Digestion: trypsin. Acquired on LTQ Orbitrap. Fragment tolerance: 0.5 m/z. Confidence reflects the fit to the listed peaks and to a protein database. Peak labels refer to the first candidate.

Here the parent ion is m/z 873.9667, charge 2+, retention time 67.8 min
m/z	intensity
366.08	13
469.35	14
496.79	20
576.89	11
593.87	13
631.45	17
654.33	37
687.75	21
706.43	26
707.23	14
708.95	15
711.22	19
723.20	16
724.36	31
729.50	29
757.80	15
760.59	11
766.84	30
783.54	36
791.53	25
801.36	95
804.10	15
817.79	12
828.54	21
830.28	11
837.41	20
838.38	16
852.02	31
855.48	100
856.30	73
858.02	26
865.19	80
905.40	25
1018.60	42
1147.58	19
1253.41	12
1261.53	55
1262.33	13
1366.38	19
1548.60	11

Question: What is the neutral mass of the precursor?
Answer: The expression (m/z − 1.00728) × 2 evaluates to 1745.919 Da.

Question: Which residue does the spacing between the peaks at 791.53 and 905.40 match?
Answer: The observed gap, 113.87, agrees with the residue mass of asparagine (N), 114.04.

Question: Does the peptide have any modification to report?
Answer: Yes, the peptide carries carbamidomethylation on C11 and a heavy SILAC label on R15.

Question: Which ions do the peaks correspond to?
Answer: 865.19 parent-H2O 2+ | 1261.53 y10 | 1018.60 y8 | 654.33 y5 | 766.84 y13 2+ | 729.50 b7 | 905.40 y7 | 791.53 y6 | 687.75 y11 2+ | 1147.58 y9 | 711.22 b7-H2O | 631.45 y10 2+ | 817.79 y14 2+ | 1253.41 b11

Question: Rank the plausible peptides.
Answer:
1. LTSAINELNHC[Carbamidomethyl]LSLR[Label:13C(6)] - very strong

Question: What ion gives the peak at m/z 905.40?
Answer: The annotation at m/z 905.40 is y7, which stands for the last 7 residues (NHCLSLR), charge 1+.

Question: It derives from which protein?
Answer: Bifunctional glutamate/proline--tRNA ligase (Eprs1, Q8CGC7), residues 95 to 109.

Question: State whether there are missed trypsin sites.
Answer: There are none.

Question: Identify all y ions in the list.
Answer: y5, y6, y7, y8, y9, y10, y11, y13 and y14.